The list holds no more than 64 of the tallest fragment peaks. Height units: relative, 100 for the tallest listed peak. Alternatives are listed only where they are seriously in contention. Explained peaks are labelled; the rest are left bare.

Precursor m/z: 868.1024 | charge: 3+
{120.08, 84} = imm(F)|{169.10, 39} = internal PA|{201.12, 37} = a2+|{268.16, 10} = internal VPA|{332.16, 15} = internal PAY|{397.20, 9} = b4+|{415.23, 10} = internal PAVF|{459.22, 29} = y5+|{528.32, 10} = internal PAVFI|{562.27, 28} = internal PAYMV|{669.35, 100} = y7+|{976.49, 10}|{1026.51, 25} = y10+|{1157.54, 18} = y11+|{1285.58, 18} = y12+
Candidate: DLPAYMVPAVFIQMDELPLTGN(-nh3)GK
Est. probability: 35%
Close rivals: none in contention
Precursor neutral mass: 2601.285 Da

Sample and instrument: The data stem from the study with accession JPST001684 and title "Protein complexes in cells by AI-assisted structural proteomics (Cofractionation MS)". The origin of the sample is Bacillus subtilis subsp. subtilis str. 168. Sample details: strain: 168. Enzyme used for proteolysis: trypsin. These spectra were measured on Q Exactive.